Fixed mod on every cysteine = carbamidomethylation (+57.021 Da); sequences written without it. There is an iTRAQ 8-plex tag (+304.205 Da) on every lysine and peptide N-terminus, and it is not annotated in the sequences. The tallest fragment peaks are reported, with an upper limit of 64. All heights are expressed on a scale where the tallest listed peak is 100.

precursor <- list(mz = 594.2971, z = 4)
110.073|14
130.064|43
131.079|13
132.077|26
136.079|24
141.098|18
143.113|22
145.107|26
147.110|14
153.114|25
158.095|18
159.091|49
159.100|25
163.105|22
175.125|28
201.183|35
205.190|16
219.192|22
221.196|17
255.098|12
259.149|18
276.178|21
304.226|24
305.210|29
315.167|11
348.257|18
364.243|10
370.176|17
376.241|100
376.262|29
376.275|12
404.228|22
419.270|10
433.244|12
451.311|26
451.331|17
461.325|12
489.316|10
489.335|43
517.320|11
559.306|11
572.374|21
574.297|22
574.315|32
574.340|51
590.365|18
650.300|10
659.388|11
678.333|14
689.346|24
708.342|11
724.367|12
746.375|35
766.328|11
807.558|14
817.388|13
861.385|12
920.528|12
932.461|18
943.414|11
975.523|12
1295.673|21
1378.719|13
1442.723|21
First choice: AITSADRFEM[+15.9949]WGDGLQTR (90%)
Monoisotopic mass: 2373.1690 Da
Mass error: -4.1 ppm
Matched intensity: 29%
Backbone bonds with an ion: 7 of 17
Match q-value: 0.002
Protein match: NAD-dependent epimerase/dehydratase domain-containing protein (Ahy_A06g027525, A0A445CNY6)
Location: 225-242
Species: Arachis hypogaea
Observed mass: 2373.159 Da
Residues the ladder does not order: A1-I2, T3-E9, G14-L15, Q16-R18
Peak labels:
| m/z | ion |
|---|---|
| 574.34 | y5 |
| 159.09 | immonium W |
| 489.34 | b2 |
| 746.38 | y7 |
| 305.21 | whole tag |
| 689.35 | y6 |
| 404.23 | y3 |
| 572.37 | b3-H2O |
| 1295.67 | b9 |
| 1442.72 | b10 |
| 348.26 | a1 |
| 158.10 | y1-NH3 |
| 932.46 | y8 |
| 1378.72 | b10-CH4SO |
| 943.41 | y16^2 |

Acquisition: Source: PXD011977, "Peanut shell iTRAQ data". Organism(s): Arachis hypogaea. Experimental condition: run type: fraction series; material: shell; extract: high-pH reversed-phase peptide fraction; itraq channels: mixed treatment conditions. Digestion enzyme: trypsin. MS used: TripleTOF 5600.